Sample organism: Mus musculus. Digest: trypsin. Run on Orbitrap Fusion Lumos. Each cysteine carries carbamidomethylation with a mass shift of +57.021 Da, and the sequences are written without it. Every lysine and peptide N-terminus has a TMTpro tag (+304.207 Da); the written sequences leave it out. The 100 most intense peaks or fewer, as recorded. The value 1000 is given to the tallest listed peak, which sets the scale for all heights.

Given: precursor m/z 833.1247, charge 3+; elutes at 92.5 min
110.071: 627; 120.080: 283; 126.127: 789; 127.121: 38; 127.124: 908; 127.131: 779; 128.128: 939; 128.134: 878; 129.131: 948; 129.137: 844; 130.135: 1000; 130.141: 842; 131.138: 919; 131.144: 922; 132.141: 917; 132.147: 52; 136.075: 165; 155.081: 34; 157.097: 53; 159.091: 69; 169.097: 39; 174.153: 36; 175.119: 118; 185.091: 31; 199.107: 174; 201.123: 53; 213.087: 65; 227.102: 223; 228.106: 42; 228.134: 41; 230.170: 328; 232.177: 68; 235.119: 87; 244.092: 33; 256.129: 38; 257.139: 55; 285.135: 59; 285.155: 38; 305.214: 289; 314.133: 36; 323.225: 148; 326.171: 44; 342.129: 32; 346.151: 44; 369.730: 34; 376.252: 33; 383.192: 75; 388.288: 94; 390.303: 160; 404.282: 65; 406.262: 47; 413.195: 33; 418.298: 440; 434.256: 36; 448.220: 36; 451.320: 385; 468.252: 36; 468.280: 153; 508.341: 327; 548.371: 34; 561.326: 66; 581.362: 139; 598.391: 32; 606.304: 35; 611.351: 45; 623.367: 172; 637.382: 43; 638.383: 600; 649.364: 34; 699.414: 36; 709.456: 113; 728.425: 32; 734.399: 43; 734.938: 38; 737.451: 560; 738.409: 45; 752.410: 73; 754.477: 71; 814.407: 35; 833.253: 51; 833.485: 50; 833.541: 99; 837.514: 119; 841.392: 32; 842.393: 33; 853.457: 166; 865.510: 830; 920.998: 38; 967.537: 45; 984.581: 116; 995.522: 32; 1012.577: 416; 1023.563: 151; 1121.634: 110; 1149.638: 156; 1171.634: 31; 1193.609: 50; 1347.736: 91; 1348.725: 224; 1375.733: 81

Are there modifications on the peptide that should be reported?
Yep: deamidation on N15.

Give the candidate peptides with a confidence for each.
LYGVQFHPEVGLTEN[Deamidated]GK
Posterior probability: 99%

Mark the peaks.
{"451.320": "y1 +K", "508.341": "y2 +G", "623.367": "y3 +N[Deamidated]", "752.410": "y4 +E", "853.457": "y5 +T", "1023.563": "y7 +GL", "1348.725": "y10 +PEV", "418.298": "b1 +L", "581.362": "b2 +Y", "638.383": "b3 +G", "737.451": "b4 +V", "865.510": "b5 +Q", "1012.577": "b6 +F", "1149.638": "b7 +H", "1375.733": "b9 +PE", "995.522": "b15(2+)", "734.399": "y4-H2O", "390.303": "a1", "709.456": "a4", "837.514": "a5", "984.581": "a6", "1121.634": "a7", "1347.736": "a9", "157.097": "GV internal", "199.107": "PE-CO internal", "227.102": "PE internal", "228.134": "VQ internal", "235.119": "HP internal", "257.139": "FH-CO internal", "285.135": "FH internal", "285.155": "GVQ internal", "326.171": "PEV internal", "383.192": "PEVG internal", "413.195": "QFH internal", "448.220": "YGVQ internal", "110.071": "imm H", "120.080": "imm F", "136.075": "imm Y", "305.214": "whole tag", "126.127": "tag reporter", "127.121": "tag reporter", "127.124": "tag reporter", "127.131": "tag reporter", "128.128": "tag reporter", "128.134": "tag reporter", "129.131": "tag reporter", "129.137": "tag reporter", "130.135": "tag reporter", "130.141": "tag reporter", "131.138": "tag reporter", "131.144": "tag reporter", "132.141": "tag reporter", "132.147": "tag reporter", "228.106": "PE internal 13C"}